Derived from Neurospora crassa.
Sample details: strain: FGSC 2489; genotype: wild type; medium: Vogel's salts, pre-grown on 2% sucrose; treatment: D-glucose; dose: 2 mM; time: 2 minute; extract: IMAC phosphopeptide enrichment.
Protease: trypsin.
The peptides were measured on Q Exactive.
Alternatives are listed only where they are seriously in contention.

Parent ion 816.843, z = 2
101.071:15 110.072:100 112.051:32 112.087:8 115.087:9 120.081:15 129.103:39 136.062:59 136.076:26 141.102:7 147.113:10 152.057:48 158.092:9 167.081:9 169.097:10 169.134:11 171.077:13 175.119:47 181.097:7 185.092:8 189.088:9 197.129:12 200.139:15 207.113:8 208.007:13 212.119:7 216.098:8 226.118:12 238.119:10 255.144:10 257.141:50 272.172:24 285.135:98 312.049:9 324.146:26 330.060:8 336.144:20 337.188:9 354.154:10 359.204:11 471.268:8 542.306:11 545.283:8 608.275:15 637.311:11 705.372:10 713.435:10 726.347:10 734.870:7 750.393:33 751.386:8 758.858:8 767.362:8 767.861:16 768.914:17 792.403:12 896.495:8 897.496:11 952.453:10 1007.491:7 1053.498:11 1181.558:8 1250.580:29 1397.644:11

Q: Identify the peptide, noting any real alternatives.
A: HFS[Phospho]QTSDLGNYQR [confident]

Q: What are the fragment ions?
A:
m/z 110.072: H immonium
m/z 285.135: b2
m/z 257.141: a2
m/z 175.119: y1
m/z 750.393: y6
m/z 1250.580: y11-H3PO4
m/z 136.076: Y immonium
m/z 767.861: prec-H3PO4++
m/z 101.071: Q immonium
m/z 120.081: F immonium
m/z 171.077: int. TS-H2O
m/z 1053.498: y9
m/z 1397.644: y12-H3PO4
m/z 637.311: y5
m/z 354.154: b3-H3PO4
m/z 952.453: y8
m/z 189.088: int. TS
m/z 158.092: y1-NH3
m/z 1181.558: y10
m/z 112.087: R-NH3 immonium

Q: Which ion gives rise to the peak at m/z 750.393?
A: m/z 750.393 is due to y6, that is, the last 6 residues (LGNYQR), charge 1+.

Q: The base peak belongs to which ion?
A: The ion at m/z 110.072 is H immonium, corresponding to the immonium ion of histidine.